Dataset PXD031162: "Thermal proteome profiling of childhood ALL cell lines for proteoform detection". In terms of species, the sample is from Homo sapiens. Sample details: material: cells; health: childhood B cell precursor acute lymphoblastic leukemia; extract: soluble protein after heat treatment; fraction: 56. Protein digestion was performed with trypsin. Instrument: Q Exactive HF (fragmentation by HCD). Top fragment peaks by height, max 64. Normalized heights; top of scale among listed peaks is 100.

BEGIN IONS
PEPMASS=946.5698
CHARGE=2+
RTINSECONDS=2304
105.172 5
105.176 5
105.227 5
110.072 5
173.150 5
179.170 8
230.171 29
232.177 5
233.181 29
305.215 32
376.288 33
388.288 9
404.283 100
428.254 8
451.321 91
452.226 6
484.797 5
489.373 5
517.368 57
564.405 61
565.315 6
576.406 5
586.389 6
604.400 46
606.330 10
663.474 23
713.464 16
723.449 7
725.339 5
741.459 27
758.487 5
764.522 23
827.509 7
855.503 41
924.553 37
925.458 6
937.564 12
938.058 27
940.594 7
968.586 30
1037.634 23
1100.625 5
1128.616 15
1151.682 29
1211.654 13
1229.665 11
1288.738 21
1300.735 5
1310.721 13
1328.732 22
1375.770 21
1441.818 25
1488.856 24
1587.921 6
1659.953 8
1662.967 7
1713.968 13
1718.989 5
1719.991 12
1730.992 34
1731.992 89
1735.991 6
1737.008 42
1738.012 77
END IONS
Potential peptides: {"[+304.2071]-VLSHNLC[+57.0215]TVLK[+304.2071]": 0.99}
Modifications: a TMTpro tag on the N-terminus, carbamidomethylation on C7 and a TMTpro tag on K11
Elemental formula: C72[13C]14H148N18[15N]4O22S
Monoisotopic mass: 1891.1210 Da
Error: +2.1 ppm
Bonds covered: 10 of 10
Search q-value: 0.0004
Protein: Switch-associated protein 70 (SWAP70, Q9UH65)
Position in protein: 34-44
Protein's organism: Homo sapiens
Measured neutral mass: 1891.125 Da
Annotated peaks: y1 (451.321) | y2 (564.405) | y3 (663.474) | y4 (764.522) | y5 (924.553) | y6 (1037.634) | y7 (1151.682) | y8 (1288.738) | y9 (1375.770) | y10 (1488.856) | b1 (404.283) | b2 (517.368) | b3 (604.400) | b4 (741.459) | b5 (855.503) | b5++ (428.254) | b6 (968.586) | b6++ (484.797) | b7 (1128.616) | b8 (1229.665) | b9 (1328.732) | b10 (1441.818) | b3-H2O (586.389) | b4-H2O (723.449) | b8-H2O (1211.654) | b8-H2O++ (606.330) | b9-H2O (1310.721) | a1 (376.288) | a2 (489.373) | a3 (576.406) | a4 (713.464) | a5 (827.509) | a6 (940.594) | a7 (1100.625) | a9 (1300.735) | precursor-H2O++ (937.564) | precursor-NH3++ (938.058) | int LSHN (452.226) | immonium H (110.072) | tag ion (305.215)